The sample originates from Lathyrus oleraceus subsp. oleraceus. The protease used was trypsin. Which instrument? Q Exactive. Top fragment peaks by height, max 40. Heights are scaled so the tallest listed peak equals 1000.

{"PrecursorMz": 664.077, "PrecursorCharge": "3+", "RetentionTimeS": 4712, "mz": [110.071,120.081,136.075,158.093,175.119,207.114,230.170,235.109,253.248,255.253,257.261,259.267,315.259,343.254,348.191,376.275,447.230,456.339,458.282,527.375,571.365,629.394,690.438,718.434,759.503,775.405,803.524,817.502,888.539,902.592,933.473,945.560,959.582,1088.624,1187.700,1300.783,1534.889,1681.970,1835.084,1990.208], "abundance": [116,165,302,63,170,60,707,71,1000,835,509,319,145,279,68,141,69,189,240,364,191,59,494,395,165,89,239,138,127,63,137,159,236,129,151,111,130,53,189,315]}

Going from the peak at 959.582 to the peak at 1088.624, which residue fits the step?
The separation is 129.042, consistent with glutamate (E) at residue mass 129.043.

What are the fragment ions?
y1 (175.12); y4 (759.50); y5 (888.54); y6 (959.58); y7 (1088.62); y8 (1187.70); y9 (1300.78); y11 (1534.89); b1 (343.25); b2 (456.34); b3 (527.38); b4 (690.44); b5 (803.52); b6 (902.59); y1-NH3 (158.09); y3-NH3 (629.39); a1 (315.26); p (1990.21); int LAY (348.19); imm. Y (136.08); cleaved tag (230.17)

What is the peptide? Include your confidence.
[TMT6plex]-LLAYLVEAEINK[TMT6plex]R
Certainty: 0.99
Lower-ranked matches: nothing close

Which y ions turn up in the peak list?
y1, y4, y5, y6, y7, y8, y9 and y11.

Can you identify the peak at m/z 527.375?
Assignment for m/z 527.375: b3, i.e. the first 3 residues (LLA), charge 1+.